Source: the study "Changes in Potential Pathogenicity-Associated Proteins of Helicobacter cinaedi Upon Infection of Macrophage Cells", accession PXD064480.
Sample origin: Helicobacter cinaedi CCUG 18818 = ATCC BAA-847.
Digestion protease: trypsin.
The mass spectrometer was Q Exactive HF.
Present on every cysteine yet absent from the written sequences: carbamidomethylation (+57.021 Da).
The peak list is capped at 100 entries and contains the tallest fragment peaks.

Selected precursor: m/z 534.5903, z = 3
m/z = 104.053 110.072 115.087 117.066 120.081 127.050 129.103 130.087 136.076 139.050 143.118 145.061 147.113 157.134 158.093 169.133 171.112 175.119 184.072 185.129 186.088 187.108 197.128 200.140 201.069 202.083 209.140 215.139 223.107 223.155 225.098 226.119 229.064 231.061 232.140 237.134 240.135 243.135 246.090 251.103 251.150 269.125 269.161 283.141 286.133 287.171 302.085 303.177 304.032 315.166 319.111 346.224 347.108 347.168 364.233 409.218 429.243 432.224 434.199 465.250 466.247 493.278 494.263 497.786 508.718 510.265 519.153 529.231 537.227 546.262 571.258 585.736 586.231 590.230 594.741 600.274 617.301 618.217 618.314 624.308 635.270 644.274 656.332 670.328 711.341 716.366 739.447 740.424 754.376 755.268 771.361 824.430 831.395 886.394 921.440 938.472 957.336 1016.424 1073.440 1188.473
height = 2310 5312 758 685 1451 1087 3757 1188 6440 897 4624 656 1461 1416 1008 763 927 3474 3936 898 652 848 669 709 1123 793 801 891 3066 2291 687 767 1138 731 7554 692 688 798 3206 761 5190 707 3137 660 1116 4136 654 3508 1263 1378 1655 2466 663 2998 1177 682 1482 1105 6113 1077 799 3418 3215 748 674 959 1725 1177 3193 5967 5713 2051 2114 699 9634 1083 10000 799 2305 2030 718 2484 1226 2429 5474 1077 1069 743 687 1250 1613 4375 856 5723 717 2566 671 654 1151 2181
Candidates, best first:
- HLLEYDDVANEQR [confident]
Modified residues: none | Elemental formula: C68H104N20O25 | Precursor mass error: +0.6 ppm | Cleavages seen: 11 of 12 | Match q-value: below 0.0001 | From protein: Protein translocase subunit SecA (secA, A0AAI8MM41) | Location: 599-611 | Neutral mass: 1600.749 Da
Fragment ions: 110.07 Imm-H, 136.08 Imm-Y, 158.09 y1-NH3, 175.12 y1, 223.16 a2, 251.15 b2, 303.18 y2, 346.22 b3-H2O, 364.23 b3, 432.22 y3, 493.28 b4, 529.23 y4-NH3, 546.26 y4, 600.27 y5-NH3, 617.30 y5, 656.33 b5, 716.37 y6, 771.36 b6, 831.40 y7, 886.39 b7